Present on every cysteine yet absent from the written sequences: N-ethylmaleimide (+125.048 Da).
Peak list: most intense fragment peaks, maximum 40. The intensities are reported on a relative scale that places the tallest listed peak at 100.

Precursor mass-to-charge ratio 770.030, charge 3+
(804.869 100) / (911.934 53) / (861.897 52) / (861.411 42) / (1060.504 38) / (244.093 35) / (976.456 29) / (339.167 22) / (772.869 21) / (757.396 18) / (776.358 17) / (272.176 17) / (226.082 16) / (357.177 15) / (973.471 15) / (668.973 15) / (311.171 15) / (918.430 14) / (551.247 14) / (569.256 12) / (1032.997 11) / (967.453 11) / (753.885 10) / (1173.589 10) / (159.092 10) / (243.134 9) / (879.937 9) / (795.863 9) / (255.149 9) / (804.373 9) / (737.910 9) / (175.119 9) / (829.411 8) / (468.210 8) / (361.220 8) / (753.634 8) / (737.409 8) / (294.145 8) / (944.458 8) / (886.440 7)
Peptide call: ENLETLGGM(+15.99)SSISSEGTTHSVR
How sure: near certain
PTMs: oxidation on M9 | Elemental formula: C92H154N28O39S | Residues whose order the peaks leave open: E1-N2, G8-S11, G16-H19, S20-V21
Fragment matches: 175.119 = y1, 226.082 = b2-H2O, 243.134 = int LE, 244.093 = b2, 339.167 = b3-H2O, 357.177 = b3, 361.220 = y3, 468.210 = b4-H2O, 569.256 = b5-H2O, 757.396 = y7, 772.869 = y16-CH4SO^2, 776.358 = y15^2, 795.863 = y16-H2O^2, 804.869 = y16^2, 829.411 = y17-CH4SO^2, 861.411 = y17^2, 879.937 = y18-CH4SO^2, 886.440 = y8, 911.934 = y18^2, 944.458 = y19-CH4SO^2, 967.453 = y19-H2O^2, 973.471 = y9, 976.456 = y19^2, 1032.997 = y20^2, 1060.504 = y10, 1173.589 = y11

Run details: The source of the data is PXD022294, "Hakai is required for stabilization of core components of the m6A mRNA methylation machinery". Sample: Drosophila melanogaster. Experimental condition: strain: S2R+; material: cells; silac mix: Hakai knockdown (heavy) vs lacZ control knockdown (light), forward. The protease used was trypsin. Acquisition: HCD on Q Exactive Plus.